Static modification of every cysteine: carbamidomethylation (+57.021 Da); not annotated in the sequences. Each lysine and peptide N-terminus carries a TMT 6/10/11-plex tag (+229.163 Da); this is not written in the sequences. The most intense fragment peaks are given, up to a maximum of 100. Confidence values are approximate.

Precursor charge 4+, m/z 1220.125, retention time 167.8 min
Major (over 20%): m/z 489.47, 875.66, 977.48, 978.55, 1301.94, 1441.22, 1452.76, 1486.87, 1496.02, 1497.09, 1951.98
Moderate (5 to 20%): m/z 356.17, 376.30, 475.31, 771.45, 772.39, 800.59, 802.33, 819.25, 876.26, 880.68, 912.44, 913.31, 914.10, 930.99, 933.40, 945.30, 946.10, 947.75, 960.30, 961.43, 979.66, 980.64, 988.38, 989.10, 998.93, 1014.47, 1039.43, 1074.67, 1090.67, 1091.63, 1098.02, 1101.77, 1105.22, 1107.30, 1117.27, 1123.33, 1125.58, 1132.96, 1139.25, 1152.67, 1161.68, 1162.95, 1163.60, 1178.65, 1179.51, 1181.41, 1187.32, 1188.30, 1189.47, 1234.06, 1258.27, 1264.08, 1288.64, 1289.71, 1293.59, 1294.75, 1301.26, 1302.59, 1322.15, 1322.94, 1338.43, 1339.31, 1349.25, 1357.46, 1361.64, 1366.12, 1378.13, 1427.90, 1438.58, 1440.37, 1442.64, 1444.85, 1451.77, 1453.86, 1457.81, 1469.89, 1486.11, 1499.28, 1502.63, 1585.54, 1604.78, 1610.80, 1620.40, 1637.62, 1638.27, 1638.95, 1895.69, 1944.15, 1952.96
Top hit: VLDVDAPHALVNYIDYDTESDVDLSPSTPVM[+15.9949]VALPEEFVK
Confidence in the match: probable, 90%
Competing matches: n/a
PTMs: oxidation on M31
Elemental formula: C214[13C]8H344N46[15N]2O72S
Monoisotopic mass: 4876.4662 Da
Share of listed intensity explained: 28%
Cleavages seen: 15 of 39
Source protein: Ribonuclease TUDOR 1 (PAPYR_394, A0ABQ8UVL2)
Protein's organism: Paratrimastix pyriformis
Precursor neutral mass: 4876.471 Da
Order not fixed by the main ion series: V1-D3, V4-D5, A6-I14, D17-E19, S20-L24, P26-T28, P29-V32, E36-F38
Peak assignments: 376.30 = y1, 475.31 = y2, 880.68 = y5, 977.48 = y6, 489.47 = y6^2+, 1090.67 = y7, 1161.68 = y8, 945.30 = y15^2+, 1441.22 = y37^3+, 771.45 = b5, 875.66 = b14^2+, 933.40 = b15^2+, 1014.47 = b16^2+, 1187.32 = b19^2+, 1451.77 = b24^2+, 1638.27 = b28^2+, 1442.64 = b24-H2O^2+, 772.39 = b5 isotope, 978.55 = y6 isotope, 1091.63 = y7 isotope

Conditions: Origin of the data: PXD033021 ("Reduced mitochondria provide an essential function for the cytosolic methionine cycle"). Taxon: Paratrimastix pyriformis. Sample conditions: material: cells; tmt channels: differential centrifugation subcellular fractions (LOPIT). Proteins were cut into peptides with trypsin. The measurements used Orbitrap Fusion as the mass spectrometer and CID for fragmentation. The fragment scans are low resolution (about ±0.5 m/z).